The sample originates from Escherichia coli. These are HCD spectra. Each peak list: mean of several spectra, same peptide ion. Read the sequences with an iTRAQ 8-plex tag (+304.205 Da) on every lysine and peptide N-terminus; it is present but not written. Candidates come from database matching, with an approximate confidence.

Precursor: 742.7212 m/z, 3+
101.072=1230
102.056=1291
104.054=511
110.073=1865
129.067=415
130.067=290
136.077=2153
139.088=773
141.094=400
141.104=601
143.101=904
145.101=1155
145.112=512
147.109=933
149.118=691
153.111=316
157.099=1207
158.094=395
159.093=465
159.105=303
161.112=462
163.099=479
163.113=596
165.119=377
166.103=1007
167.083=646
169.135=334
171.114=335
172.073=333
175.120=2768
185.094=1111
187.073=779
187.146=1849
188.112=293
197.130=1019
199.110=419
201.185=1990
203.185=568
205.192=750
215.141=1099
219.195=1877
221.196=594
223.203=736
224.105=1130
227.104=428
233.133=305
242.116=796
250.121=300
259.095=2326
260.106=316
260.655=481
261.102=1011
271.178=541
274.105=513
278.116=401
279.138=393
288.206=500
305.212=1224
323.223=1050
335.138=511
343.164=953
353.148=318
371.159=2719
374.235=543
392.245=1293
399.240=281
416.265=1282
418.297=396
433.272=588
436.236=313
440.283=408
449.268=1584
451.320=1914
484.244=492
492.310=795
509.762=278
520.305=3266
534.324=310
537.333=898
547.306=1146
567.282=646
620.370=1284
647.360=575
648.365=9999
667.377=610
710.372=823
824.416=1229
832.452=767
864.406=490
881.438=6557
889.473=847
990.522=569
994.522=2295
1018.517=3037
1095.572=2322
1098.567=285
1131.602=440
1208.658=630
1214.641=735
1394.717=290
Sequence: SGAQPSGELTIGNYMGALR
Est. probability: 0.99
Molecular formula: C88[13C]7H156N27[15N]O31S; Protein match: Tryptophan--tRNA ligase (trpS, P00954); Position in protein: 8-26; Protein's organism: Escherichia coli
Peak identities: 101.07 is Imm-Q, 102.06 is Imm-E, 104.05 is Imm-M, 129.07 is GA internal, 136.08 is Imm-Y, 157.10 is PS-CO internal, 158.09 is y1-NH3, 167.08 is PS-H2O internal, 171.11 is IG internal, 172.07 is GN internal, 175.12 is y1, 185.09 is PS internal, 187.07 is GE internal, 187.15 is LT-CO internal, 197.13 is LT-H2O internal, 215.14 is LT internal, 224.11 is PSG-H2O internal, 242.12 is PSG internal, 250.12 is NY-CO internal, 260.11 is MGA internal, 271.18 is y2-NH3, 274.11 is SGE internal, 278.12 is NY internal, 288.21 is y2, 305.21 is cleaved tag, 335.14 is GNY internal, 371.16 is PSGE internal, 392.25 is b1, 399.24 is y4-NH3, 416.27 is y4, 449.27 is b2, 484.24 is PSGEL internal, 492.31 is a3, 520.31 is b3, 547.31 is y5, 620.37 is a4, 648.37 is b4, 710.37 is y6, 824.42 is y7, 832.45 is b6, 864.41 is y8-NH3, 881.44 is y8, 889.47 is b7, 990.52 is a8, 994.52 is y9, 1018.52 is b8, 1095.57 is y10, 1131.60 is b9, 1208.66 is y11, 1214.64 is b10-H2O, 1394.72 is y13